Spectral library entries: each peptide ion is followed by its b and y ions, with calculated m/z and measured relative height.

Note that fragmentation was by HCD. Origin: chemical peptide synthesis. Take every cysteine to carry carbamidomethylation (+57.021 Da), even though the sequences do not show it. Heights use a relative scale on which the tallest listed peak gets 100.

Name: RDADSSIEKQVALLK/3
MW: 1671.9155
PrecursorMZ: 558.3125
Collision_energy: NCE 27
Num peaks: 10
147.113 100 y1+
260.197 50 y2+
458.199 50 b4+
608.369 100 y11++
632.263 100 b6+
650.828 50 b12++
671.445 50 y6+
707.370 100 b13++
745.348 100 b7+
874.390 100 b8+

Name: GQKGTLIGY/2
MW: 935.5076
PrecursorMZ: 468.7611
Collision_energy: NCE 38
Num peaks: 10
182.081 100 y1+
186.087 7 b2+
239.103 61 y2+
314.182 3 b3+
352.187 2 y3+
371.204 5 b4+
472.251 6 b5+
585.336 23 b6+
698.420 4 b7+
751.435 2 y7+

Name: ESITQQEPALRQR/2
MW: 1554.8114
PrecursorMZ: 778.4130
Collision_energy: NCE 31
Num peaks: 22
175.119 46 y1+
217.082 16 b2+
303.178 20 y2+
330.166 4 b3+
370.730 39 y6++
431.214 20 b4+
459.279 4 y3+
499.281 11 y8++
559.272 4 b5+
563.310 19 y9++
572.363 3 y4+
613.834 37 y10++
670.376 19 y11++
687.331 8 b6+
713.892 100 y12++
740.453 97 y6+
816.373 13 b7+
869.495 14 y7+
997.554 13 y8+
1125.612 4 y9+
1253.648 13 b11+
1381.707 17 b12+

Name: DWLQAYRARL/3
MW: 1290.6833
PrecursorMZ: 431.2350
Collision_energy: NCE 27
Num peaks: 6
132.102 8 y1+
302.114 12 b2+
375.224 4 y6++
439.254 39 y7++
495.796 100 y8++
588.835 3 y9++

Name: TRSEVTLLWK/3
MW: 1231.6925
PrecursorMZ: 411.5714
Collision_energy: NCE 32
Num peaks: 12
147.113 19 y1+
237.619 4 b4++
258.156 7 b2+
333.192 44 y2+
337.677 6 b6++
345.188 7 b3+
474.231 100 b4+
559.360 21 y4+
573.299 31 b5+
660.408 18 y5+
674.347 15 b6+
787.431 5 b7+

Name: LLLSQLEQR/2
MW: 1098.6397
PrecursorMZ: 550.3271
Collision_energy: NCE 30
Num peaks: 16
175.119 4 y1+
227.175 53 b2+
303.178 9 y2+
337.185 2 y5++
340.259 5 b3+
380.701 2 y6++
427.292 2 b4+
432.220 11 y3+
437.243 6 y7++
493.785 2 y8++
545.304 17 y4+
555.350 2 b5+
673.363 18 y5+
760.395 81 y6+
873.479 100 y7+
986.563 10 y8+

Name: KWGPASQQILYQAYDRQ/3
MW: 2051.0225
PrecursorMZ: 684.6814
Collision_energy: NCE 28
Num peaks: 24
147.076 89 y1+
303.178 18 y2+
378.195 8 b7++
390.685 8 y6++
418.204 18 y3+
442.225 34 b8++
472.217 8 y7++
498.767 18 b9++
540.293 11 b5+
555.309 16 b10++
581.268 55 y4+
627.325 13 b6+
636.840 16 b11++
652.305 100 y5+
755.383 13 b7+
780.363 68 y6+
869.431 8 y15++
883.442 50 b8+
943.427 95 y7+
953.484 32 b16++
962.471 8 y16++
996.526 37 b9+
1056.511 45 y8+
1109.610 26 b10+

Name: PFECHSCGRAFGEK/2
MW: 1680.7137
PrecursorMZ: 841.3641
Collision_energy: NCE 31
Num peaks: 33
147.113 10 y1+
245.128 45 b2+
276.155 5 y2+
333.177 34 y3+
374.171 53 b3+
480.245 14 y4+
534.202 17 b4+
551.282 15 y5+
566.227 9 b9++
574.767 15 y10++
601.745 10 b10++
654.782 51 y11++
671.261 31 b5+
675.279 19 b11++
703.790 19 b12++
707.383 5 y6+
719.304 80 y12++
758.293 15 b6+
764.405 24 y7+
768.311 100 b13++
792.838 90 y13++
918.323 6 b7+
924.436 36 y8+
1011.468 96 y9+
1131.446 17 b9+
1148.527 63 y10+
1202.483 11 b10+
1308.557 48 y11+
1349.551 15 b11+
1406.573 5 b12+
1437.600 32 y12+
1535.615 8 b13+
1584.668 7 y13+

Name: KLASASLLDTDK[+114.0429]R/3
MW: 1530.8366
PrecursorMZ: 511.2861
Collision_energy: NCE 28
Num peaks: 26
175.119 4 y1+
209.132 4 y2++
242.186 1 b2+
313.223 1 b3+
317.169 7 y4++
336.208 2 b7++
374.683 8 y5++
392.750 1 b8++
400.255 1 b4+
417.257 20 y2+
431.225 13 y6++
471.293 5 b5+
487.767 2 y7++
532.284 16 y3+
558.325 33 b6+
633.331 34 y4+
645.836 3 y11++
671.409 78 b7+
702.378 2 y12++
748.358 100 y5+
784.493 9 b8+
861.442 27 y6+
899.520 8 b9+
974.527 2 y7+
1061.559 1 y8+
1115.594 4 b11+

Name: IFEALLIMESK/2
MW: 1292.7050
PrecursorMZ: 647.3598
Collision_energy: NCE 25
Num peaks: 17
147.113 2 y1+
234.145 7 y2+
261.160 44 b2+
363.187 5 y3+
390.202 15 b3+
461.239 17 b4+
494.228 18 y4+
574.324 12 b5+
590.818 9 y10++
607.312 23 y5+
687.408 10 b6+
720.396 35 y6+
800.492 4 b7+
833.480 26 y7+
904.517 39 y8+
1033.560 100 y9+
1180.628 25 y10+

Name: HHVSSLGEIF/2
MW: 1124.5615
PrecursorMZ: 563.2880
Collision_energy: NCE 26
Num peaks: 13
166.086 26 y1+
275.125 3 b2+
279.170 17 y2+
359.685 5 b7++
374.194 3 b3+
424.206 50 b8++
461.226 1 b4+
480.749 14 b9++
548.258 2 b5+
661.342 8 b6+
718.363 8 b7+
847.406 100 b8+
960.490 21 b9+

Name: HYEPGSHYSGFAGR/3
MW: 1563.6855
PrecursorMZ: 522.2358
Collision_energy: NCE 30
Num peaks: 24
175.119 7 y1+
232.140 3 y2+
301.130 37 b2+
303.178 2 y3+
404.672 61 b7++
430.172 21 b3+
447.714 20 y8++
450.246 3 y4+
486.204 13 b8++
491.230 3 y9++
507.267 26 y5+
519.741 4 y10++
529.720 4 b9++
568.268 75 y11++
584.246 4 b5+
594.299 100 y6+
632.789 3 y12++
671.278 30 b6+
714.321 12 y13++
757.363 63 y7+
808.337 11 b7+
894.422 8 y8+
981.454 3 y9+
1135.528 4 y11+

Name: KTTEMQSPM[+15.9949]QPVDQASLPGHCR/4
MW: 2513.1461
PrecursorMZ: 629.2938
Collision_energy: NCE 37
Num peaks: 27
175.119 5 y1+
230.150 2 b2+
236.608 4 y3++
313.645 21 y5++
335.150 5 y2+
452.216 2 b8++
460.240 4 b4+
472.209 6 y3+
525.733 1 b9++
529.230 14 y4+
570.764 2 y10++
591.281 8 b5+
620.299 2 y11++
626.283 100 y5+
668.825 8 y12++
719.339 6 b6+
739.367 9 y6+
806.371 15 b7+
826.399 22 y7+
897.436 12 y8+
903.424 2 b8+
1025.495 7 y9+
1050.459 4 b9+
1140.521 9 y10+
1178.518 2 b10+
1239.590 2 y11+
1336.643 4 y12+